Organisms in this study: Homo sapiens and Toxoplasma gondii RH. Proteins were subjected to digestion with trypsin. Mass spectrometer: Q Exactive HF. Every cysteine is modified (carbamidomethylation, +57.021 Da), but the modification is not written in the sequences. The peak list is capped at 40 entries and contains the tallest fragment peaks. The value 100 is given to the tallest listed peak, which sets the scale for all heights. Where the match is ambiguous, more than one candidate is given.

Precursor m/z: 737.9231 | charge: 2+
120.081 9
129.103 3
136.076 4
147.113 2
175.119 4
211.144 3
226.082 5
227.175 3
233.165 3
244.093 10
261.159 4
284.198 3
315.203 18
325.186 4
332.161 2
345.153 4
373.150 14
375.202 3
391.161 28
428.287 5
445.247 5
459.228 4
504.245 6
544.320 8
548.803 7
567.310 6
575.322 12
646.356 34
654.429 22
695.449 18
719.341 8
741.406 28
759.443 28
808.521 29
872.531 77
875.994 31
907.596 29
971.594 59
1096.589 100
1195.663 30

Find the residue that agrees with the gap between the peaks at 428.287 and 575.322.
They sit 147.035 apart, and that matches methionine (M) with oxidation (residue mass 147.035).

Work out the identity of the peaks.
147.113 is y1, 315.203 is y3, 428.287 is y4, 575.322 is y5, 646.356 is y6, 759.443 is y7, 872.531 is y8, 971.594 is y9, 244.093 is b2, 391.161 is b3, 504.245 is b4, 129.103 is y1-H2O, 695.449 is y7-CH4SO, 907.596 is y9-CH4SO, 226.082 is b2-H2O, 373.150 is b3-H2O, 211.144 is internal LP, 227.175 is internal LL, 233.165 is internal FL-CO, 261.159 is internal FL, 375.202 is internal NFL, 445.247 is internal LLAM[Oxidation], 120.081 is imm. F

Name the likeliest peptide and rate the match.
ENFLVLLAM[Oxidation]LPAK
Reliability: 99%

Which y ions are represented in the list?
y1, y3, y4, y5, y6, y7, y8 and y9.